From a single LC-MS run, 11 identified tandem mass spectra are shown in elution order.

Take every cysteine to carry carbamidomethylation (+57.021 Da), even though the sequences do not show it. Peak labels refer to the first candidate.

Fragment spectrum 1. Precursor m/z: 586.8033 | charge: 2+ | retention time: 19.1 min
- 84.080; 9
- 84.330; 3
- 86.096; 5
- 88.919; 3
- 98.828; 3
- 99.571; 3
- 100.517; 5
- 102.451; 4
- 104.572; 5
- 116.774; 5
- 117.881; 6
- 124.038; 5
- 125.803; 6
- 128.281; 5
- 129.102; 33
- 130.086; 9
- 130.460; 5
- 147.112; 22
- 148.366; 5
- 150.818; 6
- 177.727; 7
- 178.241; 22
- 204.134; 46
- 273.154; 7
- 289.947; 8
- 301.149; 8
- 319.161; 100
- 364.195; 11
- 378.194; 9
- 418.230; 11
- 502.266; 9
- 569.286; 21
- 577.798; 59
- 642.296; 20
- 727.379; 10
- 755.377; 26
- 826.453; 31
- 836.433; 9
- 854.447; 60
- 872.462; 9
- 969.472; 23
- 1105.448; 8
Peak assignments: 84.080 is immonium K-NH3 | 86.096 is immonium L/I | 129.102 is y1-H2O | 130.086 is y1-NH3 | 147.112 is y1 | 204.134 is y2 | 301.149 is y3-H2O | 319.161 is y3 | 378.194 is b6 2+ | 418.230 is y4 | 577.798 is precursor-H2O 2+ | 642.296 is b5 | 727.379 is a6 | 755.377 is b6 | 826.453 is a7 | 836.433 is b7-H2O | 854.447 is b7 | 969.472 is b8
Ranked matches:
  QRENNLVDGK, probability 0.99
Calculated monoisotopic mass: 1171.5945 Da

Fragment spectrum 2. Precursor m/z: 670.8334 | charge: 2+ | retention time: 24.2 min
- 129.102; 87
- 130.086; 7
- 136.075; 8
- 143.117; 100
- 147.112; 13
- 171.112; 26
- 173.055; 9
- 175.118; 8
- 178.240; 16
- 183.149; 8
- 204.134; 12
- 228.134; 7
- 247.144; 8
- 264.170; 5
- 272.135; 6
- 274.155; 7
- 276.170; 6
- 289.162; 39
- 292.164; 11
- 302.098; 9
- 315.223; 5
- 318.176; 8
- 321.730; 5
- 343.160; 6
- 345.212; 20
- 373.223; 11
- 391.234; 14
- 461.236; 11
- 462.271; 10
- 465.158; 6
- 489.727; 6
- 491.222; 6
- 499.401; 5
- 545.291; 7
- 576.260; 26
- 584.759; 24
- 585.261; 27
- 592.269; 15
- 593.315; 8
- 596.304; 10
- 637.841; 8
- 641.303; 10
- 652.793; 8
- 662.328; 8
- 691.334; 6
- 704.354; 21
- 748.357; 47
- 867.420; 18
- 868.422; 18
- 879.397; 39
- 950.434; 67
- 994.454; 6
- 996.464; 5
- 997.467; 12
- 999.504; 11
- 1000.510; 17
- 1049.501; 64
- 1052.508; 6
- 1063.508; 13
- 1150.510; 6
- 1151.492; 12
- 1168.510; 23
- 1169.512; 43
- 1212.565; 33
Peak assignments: 136.075 is immonium Y | 175.118 is y1 | 264.170 is a2 | 272.135 is y2-NH3 | 274.155 is b2-H2O | 289.162 is y2 | 292.164 is b2 | 373.223 is b3-H2O | 391.234 is b3 | 462.271 is b4 | 491.222 is y4 | 592.269 is y5 | 593.315 is b5 | 662.328 is precursor-NH3 2+ | 691.334 is y6 | 748.357 is y7 | 879.397 is y8 | 950.434 is y9 | 1049.501 is y10 | 1052.508 is b10 | 1212.565 is y11
Ranked matches:
  KYVAMGVTSDNR, probability 0.99
Calculated monoisotopic mass: 1339.6554 Da

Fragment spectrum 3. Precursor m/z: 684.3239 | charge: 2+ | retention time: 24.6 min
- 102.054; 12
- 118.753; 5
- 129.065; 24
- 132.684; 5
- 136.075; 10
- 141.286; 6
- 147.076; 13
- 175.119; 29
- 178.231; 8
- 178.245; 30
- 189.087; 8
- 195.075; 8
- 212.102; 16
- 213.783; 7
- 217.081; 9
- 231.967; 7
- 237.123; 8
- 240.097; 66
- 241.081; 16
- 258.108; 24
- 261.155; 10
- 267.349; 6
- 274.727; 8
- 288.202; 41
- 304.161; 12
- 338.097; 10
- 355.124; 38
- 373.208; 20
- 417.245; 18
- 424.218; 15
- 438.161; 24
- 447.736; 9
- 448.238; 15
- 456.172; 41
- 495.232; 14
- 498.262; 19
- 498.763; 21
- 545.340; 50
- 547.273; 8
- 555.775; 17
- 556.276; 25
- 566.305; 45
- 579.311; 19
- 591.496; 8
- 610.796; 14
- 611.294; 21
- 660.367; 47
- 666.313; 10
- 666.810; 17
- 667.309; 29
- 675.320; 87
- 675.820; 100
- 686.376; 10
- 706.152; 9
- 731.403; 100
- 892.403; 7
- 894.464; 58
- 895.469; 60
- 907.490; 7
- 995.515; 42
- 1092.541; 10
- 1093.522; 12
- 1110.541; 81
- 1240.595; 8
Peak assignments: 102.054 is a1 | 136.075 is immonium Y | 175.119 is y1 | 189.087 is int. DT-CO | 217.081 is int. DT | 240.097 is b2-H2O | 241.081 is b2-NH3 | 258.108 is b2 | 304.161 is y2 | 355.124 is b3-H2O | 417.245 is y3 | 447.736 is y7 2+ | 456.172 is b4-H2O | 498.262 is y8 2+ | 498.763 is y8 2+ 13C | 545.340 is y4 | 555.775 is y9 2+ | 610.796 is y10-H2O 2+ | 611.294 is y10-NH3 2+ | 660.367 is y5 | 675.320 is precursor-H2O 2+ | 675.820 is precursor-H2O 2+ 13C | 731.403 is y6 | 894.464 is y7 | 895.469 is y7 13C | 995.515 is y8 | 1093.522 is y9-NH3 | 1110.541 is y9
Ranked matches:
  EQDTYADKLER, probability 0.99
Calculated monoisotopic mass: 1366.6365 Da

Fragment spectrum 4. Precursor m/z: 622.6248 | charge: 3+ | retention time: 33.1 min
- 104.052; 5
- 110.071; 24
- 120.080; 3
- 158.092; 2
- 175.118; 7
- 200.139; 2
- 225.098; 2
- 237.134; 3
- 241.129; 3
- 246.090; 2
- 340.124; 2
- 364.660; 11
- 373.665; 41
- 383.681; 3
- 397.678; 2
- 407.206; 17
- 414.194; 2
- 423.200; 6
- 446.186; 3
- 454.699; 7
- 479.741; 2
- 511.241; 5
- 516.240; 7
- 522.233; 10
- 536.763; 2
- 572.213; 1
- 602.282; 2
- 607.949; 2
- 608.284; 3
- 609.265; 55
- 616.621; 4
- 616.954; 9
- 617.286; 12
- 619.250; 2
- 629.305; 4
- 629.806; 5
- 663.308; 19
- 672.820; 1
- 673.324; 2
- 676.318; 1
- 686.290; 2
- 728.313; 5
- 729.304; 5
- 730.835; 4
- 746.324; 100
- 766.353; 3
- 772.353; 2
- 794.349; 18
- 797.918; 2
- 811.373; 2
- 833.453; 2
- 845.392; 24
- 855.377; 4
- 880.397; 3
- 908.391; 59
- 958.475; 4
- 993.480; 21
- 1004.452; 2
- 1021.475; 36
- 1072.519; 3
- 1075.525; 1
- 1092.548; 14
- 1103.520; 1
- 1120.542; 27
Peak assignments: 104.052 is immonium M | 110.071 is immonium H | 120.080 is immonium F | 158.092 is y1-NH3 | 175.118 is y1 | 225.098 is int. HS | 237.134 is int. VH | 241.129 is b2-NH3 | 246.090 is int. MN | 340.124 is int. HSD | 364.660 is y6-H2O 2+ | 373.665 is y6 2+ | 397.678 is b6 2+ | 407.206 is y3 | 414.194 is y7-H2O 2+ | 423.200 is y7 2+ | 446.186 is b7-NH3 2+ | 454.699 is b7 2+ | 479.741 is y8 2+ | 511.241 is b8 2+ | 516.240 is b4 | 522.233 is y4 | 536.763 is y9 2+ | 602.282 is y10 2+ | 609.265 is y5 | 616.621 is precursor-H2O 3+ | 616.954 is precursor-NH3 3+ | 617.286 is precursor-NH3 3+ 13C | 629.305 is b10 2+ | 629.806 is b10 2+ 13C | 663.308 is b5 | 672.820 is b11 2+ | 673.324 is b11 2+ 13C | 728.313 is y6-H2O | 746.324 is y6 | 766.353 is a6 | 794.349 is b6 | 845.392 is y7 | 880.397 is a7 | 908.391 is b7 | 958.475 is y8 | 993.480 is a8 | 1004.452 is b8-NH3 | 1021.475 is b8 | 1072.519 is y9 | 1092.548 is a9 | 1103.520 is b9-NH3 | 1120.542 is b9
Ranked matches:
  TREEFMNLVHSDTMR, probability 0.99
Calculated monoisotopic mass: 1864.8560 Da
Protein match: GTP cyclohydrolase 1 (folE, A0A0T7ANB3)

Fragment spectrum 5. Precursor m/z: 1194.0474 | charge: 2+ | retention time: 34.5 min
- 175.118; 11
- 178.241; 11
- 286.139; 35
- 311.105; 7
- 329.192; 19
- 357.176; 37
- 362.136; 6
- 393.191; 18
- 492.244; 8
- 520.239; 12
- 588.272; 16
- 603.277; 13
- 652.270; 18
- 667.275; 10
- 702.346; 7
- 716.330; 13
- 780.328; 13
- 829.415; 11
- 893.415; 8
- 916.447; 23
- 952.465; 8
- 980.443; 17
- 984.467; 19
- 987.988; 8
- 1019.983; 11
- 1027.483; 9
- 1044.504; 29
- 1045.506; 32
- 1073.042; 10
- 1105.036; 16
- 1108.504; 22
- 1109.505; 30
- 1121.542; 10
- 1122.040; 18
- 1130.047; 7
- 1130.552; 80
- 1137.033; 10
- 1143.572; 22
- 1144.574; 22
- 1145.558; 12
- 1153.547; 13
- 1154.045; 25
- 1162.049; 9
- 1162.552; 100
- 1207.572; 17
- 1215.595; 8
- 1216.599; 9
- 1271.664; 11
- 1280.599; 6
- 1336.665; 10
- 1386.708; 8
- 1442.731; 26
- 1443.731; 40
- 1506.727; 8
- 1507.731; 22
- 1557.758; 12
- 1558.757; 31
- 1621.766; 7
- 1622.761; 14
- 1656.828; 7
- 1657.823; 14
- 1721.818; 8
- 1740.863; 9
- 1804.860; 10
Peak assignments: 175.118 is y1 | 286.139 is b3 | 329.192 is y3-CH4SO | 357.176 is b4 | 362.136 is int. M(ox)VD | 393.191 is y3 | 492.244 is a5 | 520.239 is b5 | 588.272 is y6-CH4SO | 603.277 is b6-CH4SO | 652.270 is y6 | 667.275 is b6 | 702.346 is b7-CH4SO | 716.330 is y7-CH4SO | 780.328 is y7 | 829.415 is y8-CH4SO | 893.415 is y8 | 916.447 is y9-CH4SO | 980.443 is y9 | 1044.504 is y10-CH4SO | 1045.506 is y10-CH4SO 13C | 1108.504 is y10 | 1109.505 is y10 13C | 1143.572 is y11-CH4SO | 1144.574 is y11-CH4SO 13C | 1162.049 is precursor-CH4SO 2+ | 1207.572 is y11 | 1215.595 is b12-CH4SO | 1216.599 is b12-CH4SO 13C | 1271.664 is y12-CH4SO | 1442.731 is y14-CH4SO | 1443.731 is y14-CH4SO 13C | 1506.727 is y14 | 1557.758 is y15-CH4SO | 1621.766 is y15 | 1656.828 is y16-CH4SO | 1657.823 is y16-CH4SO 13C
Ranked matches:
  DGLAYM(ox)VDGNKVQSLQGSDM(ox)AR, probability 0.99
Calculated monoisotopic mass: 2386.0893 Da

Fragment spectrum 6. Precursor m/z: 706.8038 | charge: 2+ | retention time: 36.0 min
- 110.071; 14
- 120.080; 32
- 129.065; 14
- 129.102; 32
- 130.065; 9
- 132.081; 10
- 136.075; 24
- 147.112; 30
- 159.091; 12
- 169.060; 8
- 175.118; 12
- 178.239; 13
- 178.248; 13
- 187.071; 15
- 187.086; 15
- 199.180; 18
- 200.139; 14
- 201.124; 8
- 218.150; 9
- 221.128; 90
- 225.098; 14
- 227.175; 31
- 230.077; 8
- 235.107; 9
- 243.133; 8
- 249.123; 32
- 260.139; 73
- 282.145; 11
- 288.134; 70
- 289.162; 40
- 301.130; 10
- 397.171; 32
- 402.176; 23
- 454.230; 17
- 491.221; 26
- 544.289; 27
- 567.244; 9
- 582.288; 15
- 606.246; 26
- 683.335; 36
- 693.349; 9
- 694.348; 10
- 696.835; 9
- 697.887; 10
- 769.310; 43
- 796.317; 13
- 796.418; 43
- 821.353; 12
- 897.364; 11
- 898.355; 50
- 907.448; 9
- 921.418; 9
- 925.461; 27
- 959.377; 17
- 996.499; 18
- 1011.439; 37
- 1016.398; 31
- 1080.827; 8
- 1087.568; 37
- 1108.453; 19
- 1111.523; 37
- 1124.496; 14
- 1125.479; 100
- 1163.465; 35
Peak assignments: 136.075 is immonium Y | 159.091 is immonium W | 175.118 is y1 | 260.139 is a2 | 288.134 is b2 | 289.162 is y2 | 402.176 is b3 | 491.221 is y4 | 606.246 is y5 | 769.310 is y6 | 898.355 is y7 | 1011.439 is y8 | 1108.453 is y9-NH3 | 1125.479 is y9
Ranked matches:
  TWNLEYDSDNR, probability 0.99
Calculated monoisotopic mass: 1411.6004 Da
Protein match: DUF4595 domain-containing protein (CTI18_00550, A0A2G8I8W0)
Another precursor seems to contribute: EGLDAELTQSGYK (2+, m/z 705.84): 147.112 is y1 | 187.071 is b2 | 454.230 is y4 | 582.288 is y5 | 683.335 is y6 | 796.418 is y7 | 925.461 is y8 | 996.499 is y9 | 1111.523 is y10

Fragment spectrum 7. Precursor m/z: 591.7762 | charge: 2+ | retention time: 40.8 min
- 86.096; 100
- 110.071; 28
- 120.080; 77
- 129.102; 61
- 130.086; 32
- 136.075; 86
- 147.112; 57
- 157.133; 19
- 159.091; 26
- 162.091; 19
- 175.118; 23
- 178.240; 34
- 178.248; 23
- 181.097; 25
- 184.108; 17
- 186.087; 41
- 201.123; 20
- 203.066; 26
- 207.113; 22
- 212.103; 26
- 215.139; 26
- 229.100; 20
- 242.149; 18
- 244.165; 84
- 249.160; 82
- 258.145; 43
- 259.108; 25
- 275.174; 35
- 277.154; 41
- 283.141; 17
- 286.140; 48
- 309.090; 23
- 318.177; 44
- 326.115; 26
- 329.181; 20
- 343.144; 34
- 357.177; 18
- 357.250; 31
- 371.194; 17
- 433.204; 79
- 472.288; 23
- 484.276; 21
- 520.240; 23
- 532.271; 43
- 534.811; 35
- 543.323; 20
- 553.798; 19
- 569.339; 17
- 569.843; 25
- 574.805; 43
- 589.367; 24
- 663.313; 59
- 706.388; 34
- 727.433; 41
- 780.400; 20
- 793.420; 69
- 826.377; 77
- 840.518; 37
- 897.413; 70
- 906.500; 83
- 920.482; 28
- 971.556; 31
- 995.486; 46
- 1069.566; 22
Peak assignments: 86.096 is immonium L/I | 129.102 is y1-H2O | 130.086 is y1-NH3 | 136.075 is immonium Y | 147.112 is y1 | 242.149 is int. GLA | 258.145 is a3 | 286.140 is b3 | 318.177 is y3 | 329.181 is a4 | 357.177 is b4 | 433.204 is y4 | 520.240 is b5 | 532.271 is y5 | 663.313 is y6 | 826.377 is y7 | 897.413 is y8
Ranked matches:
  DGLAYMVDGNK, probability 0.99
Calculated monoisotopic mass: 1181.5387 Da

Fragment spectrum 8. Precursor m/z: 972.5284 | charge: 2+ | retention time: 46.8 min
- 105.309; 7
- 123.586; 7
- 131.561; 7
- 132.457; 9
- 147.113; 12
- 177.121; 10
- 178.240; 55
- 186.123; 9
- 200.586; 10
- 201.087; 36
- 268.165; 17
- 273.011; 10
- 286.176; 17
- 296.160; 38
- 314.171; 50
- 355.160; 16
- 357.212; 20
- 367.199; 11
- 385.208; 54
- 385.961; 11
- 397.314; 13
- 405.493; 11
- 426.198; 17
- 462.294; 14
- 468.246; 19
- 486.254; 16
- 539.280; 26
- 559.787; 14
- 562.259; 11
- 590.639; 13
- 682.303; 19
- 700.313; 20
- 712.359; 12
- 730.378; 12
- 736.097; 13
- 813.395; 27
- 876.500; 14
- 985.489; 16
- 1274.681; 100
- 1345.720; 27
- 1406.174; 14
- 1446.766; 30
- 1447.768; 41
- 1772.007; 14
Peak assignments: 147.113 is y1 | 201.087 is b2 | 268.165 is int. APV | 286.176 is a3 | 296.160 is b3-H2O | 314.171 is b3 | 357.212 is a4 | 367.199 is b4-H2O | 385.208 is b4 | 462.294 is y4 | 876.500 is y8 | 1274.681 is y12 | 1345.720 is y13 | 1446.766 is y14 | 1447.768 is y14 13C
Ranked matches:
  EAIAITAPVSDETAIITTK, probability 0.99
Calculated monoisotopic mass: 1943.0463 Da

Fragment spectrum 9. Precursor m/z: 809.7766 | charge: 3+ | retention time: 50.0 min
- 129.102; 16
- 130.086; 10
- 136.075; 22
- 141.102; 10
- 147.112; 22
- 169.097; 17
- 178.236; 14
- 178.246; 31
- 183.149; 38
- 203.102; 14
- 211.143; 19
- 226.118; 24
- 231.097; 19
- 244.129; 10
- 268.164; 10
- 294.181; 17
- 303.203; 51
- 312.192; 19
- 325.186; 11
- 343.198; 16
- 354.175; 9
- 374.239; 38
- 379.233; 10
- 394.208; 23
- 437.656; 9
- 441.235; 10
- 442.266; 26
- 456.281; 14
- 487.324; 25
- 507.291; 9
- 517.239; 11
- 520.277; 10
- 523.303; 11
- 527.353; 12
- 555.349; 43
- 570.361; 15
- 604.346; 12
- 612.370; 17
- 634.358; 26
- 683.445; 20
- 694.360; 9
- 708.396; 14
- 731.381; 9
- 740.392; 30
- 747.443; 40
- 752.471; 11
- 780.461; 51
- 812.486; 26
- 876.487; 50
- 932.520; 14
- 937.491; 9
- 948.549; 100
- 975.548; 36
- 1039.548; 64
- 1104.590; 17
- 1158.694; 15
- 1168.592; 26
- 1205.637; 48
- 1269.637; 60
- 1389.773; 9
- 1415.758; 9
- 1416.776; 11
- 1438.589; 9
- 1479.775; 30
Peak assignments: 129.102 is y1-H2O | 130.086 is y1-NH3 | 136.075 is immonium Y | 141.102 is int. PA-CO | 147.112 is y1 | 169.097 is int. PA | 183.149 is int. PI-CO | 203.102 is int. TE-CO | 211.143 is int. PI | 226.118 is b2-H2O | 231.097 is int. TE | 244.129 is b2 | 268.164 is int. IGP | 294.181 is int. PIT-H2O | 303.203 is y3 | 312.192 is int. PIT | 325.186 is b3-H2O | 343.198 is b3 | 374.239 is y4 | 379.233 is int. PAPI | 441.235 is int. PITE | 442.266 is b4 | 487.324 is y5 | 520.277 is y9 2+ | 523.303 is b11 2+ | 527.353 is a5 | 555.349 is b5 | 570.361 is y6-CH4SO | 612.370 is b6 | 634.358 is y6 | 683.445 is y7-CH4SO | 708.396 is y13-CH4SO 2+ | 731.381 is y13-H2O 2+ | 740.392 is y13 2+ | 747.443 is y7 | 780.461 is b8 | 812.486 is y8-CH4SO | 876.487 is y8 | 948.549 is b10 | 975.548 is y9-CH4SO | 1039.548 is y9 | 1104.590 is y10-CH4SO | 1158.694 is b12 | 1168.592 is y10 | 1205.637 is y11-CH4SO | 1269.637 is y11 | 1479.775 is y13
Ranked matches:
  DKVVIGPAPAPITEYELM(ox)IAGVK, probability 0.99
Calculated monoisotopic mass: 2426.3131 Da

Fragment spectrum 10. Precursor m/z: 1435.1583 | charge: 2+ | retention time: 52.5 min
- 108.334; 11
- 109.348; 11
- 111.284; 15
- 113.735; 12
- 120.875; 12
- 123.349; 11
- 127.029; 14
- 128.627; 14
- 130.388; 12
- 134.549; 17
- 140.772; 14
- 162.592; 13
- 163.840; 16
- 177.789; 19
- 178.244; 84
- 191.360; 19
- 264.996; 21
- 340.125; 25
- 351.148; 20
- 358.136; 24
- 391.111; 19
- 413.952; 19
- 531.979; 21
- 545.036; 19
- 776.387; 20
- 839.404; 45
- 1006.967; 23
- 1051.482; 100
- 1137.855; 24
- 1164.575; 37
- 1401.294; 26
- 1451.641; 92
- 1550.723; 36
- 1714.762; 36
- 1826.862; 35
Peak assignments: 340.125 is b3-H2O | 358.136 is b3 | 839.404 is y6 | 1051.482 is y8 | 1164.575 is y9 | 1451.641 is y12 | 1550.723 is y13 | 1826.862 is y15
Ranked matches:
  ENNLQTDEVIYVGDDIPDYEIMQR, probability 0.90
Calculated monoisotopic mass: 2868.3124 Da

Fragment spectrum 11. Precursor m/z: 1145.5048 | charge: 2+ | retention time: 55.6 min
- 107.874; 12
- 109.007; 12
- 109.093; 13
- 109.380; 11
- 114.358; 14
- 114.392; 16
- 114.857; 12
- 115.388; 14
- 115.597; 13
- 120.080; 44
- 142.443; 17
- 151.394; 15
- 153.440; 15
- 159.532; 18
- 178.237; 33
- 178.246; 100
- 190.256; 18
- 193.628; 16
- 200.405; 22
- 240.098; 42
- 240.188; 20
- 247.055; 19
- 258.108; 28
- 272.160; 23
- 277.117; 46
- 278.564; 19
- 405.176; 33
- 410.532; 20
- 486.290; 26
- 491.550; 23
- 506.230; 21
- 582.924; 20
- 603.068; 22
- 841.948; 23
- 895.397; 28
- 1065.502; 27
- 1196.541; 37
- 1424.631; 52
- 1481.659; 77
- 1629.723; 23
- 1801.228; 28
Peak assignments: 120.080 is immonium F | 240.098 is b2-H2O | 258.108 is b2 | 405.176 is b3 | 895.397 is y8 | 1065.502 is y10 | 1196.541 is y11 | 1424.631 is y13 | 1481.659 is y14
Ranked matches:
  EQFEQFGPMMGLSNMGDMIK, probability 0.90
Calculated monoisotopic mass: 2288.9938 Da

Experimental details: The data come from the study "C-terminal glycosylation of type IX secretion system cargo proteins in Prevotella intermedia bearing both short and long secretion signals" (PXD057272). The origin of the sample is Prevotella intermedia ATCC 25611 = DSM 20706. Conditions of this sample: strain: ATCC 25611; medium: brain-heart infusion and tryptic soy broth with hemin, vitamin K and cysteine; time: 24 h growth. Enzyme: trypsin. The peptide ions were fragmented by HCD; the mass spectrometer was Orbitrap Fusion Lumos.